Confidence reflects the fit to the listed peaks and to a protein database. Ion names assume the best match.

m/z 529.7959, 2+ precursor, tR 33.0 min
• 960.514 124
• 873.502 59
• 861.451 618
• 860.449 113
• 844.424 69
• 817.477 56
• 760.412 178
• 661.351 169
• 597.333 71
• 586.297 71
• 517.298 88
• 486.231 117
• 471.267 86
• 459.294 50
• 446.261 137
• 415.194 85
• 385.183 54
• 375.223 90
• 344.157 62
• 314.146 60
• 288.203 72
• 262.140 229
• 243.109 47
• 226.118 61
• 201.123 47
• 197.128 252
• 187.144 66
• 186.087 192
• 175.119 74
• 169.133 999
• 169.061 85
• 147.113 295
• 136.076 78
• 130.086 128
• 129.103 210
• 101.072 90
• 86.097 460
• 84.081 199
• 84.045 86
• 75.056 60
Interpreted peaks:
ion	m/z
immonium Q-NH3	84.045
immonium K-NH3	84.081
immonium L/I	86.097
immonium Q	101.072
y1-H2O+	129.103
y1-NH3+	130.086
y1+	147.113
b2-NH3+	169.061
b2+	186.087
y5+	459.294
y7+	661.351
y8+	760.412
y9+	873.502
Peptide call: GQLVSDGVGVK 99%
PTMs: none
Theoretical neutral mass: 1057.5768 Da
Share of listed intensity explained: 36%
Bonds covered: 5 of 10
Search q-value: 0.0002
Protein match: 60S ribosomal protein L10, putative (G4M0K4)
Order not fixed by the main ion series: G1-Q2, S5-D6, G7-V10

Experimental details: The sample originates from Schistosoma mansoni. Experimental condition: material: esophageal fragment; time: adult, 45 days after mouse infection. Digest: trypsin.